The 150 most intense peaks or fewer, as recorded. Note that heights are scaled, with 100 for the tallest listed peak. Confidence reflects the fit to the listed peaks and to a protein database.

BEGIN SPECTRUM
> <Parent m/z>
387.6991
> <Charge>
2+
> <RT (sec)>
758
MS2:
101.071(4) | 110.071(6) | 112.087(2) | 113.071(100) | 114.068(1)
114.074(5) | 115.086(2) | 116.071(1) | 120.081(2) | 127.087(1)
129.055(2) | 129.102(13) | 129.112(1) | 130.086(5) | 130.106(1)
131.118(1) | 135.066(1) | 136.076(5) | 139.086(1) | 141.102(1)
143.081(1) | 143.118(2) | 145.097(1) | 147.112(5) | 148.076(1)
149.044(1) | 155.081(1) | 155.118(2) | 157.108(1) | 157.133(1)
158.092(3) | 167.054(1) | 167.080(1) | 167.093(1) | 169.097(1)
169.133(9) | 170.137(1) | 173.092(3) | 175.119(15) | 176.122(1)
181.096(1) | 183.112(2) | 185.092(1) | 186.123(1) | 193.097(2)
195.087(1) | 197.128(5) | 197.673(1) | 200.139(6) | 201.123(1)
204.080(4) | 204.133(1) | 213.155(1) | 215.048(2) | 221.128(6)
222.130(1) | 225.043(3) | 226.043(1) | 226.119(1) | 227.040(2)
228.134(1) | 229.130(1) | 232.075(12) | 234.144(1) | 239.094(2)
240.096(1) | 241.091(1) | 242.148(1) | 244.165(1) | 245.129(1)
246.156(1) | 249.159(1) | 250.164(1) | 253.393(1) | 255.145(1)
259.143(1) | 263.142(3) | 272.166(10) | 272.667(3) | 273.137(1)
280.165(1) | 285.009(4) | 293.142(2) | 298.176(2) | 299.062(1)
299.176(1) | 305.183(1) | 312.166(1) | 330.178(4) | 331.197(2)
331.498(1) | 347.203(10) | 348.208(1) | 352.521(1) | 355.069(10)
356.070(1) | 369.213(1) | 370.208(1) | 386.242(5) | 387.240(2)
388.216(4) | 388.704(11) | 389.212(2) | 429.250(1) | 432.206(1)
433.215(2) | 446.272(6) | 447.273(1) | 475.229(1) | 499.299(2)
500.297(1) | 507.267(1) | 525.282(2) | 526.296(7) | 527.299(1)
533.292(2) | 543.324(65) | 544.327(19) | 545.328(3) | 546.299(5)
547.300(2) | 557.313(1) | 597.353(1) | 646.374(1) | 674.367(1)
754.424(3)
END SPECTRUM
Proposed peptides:
  (+43.01)-GMPVTAR	fairly confident, 95%
Elemental formula: C31H55N11O10S
Error: -2.3 ppm
Organism: Homo sapiens
Observed mass: 773.384 Da
Order not shown by the fragments: none
Labelled peaks: 175.12 y1, 246.16 y2, 347.20 y3, 446.27 y4, 543.32 y5, 272.17 y5^2, 674.37 y6, 232.08 b2, 157.11 y1-H2O, 158.09 y1-NH3, 229.13 y2-NH3, 330.18 y3-NH3, 526.30 y5-NH3, 204.08 a2, 280.17 int. PVT-H2O, 298.18 int. PVT, 369.21 int. PVTA, 112.09 R-NH3 immonium, 129.11 R immonium, 176.12 y1 iso1, 272.67 y5^2 iso1, 299.18 int. PVT iso1, 348.21 y3 iso1, 447.27 y4 iso1, 527.30 y5-NH3 iso1, 544.33 y5 iso1, 545.33 y5 iso2

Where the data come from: The sample was sourced from Homo sapiens. Experimental condition: run type: fraction series; strain: MHCC97H; material: cells; health: hepatocellular carcinoma; method: Q Exactive, data-dependent LC-MS/MS. Peptide fragmentation: HCD.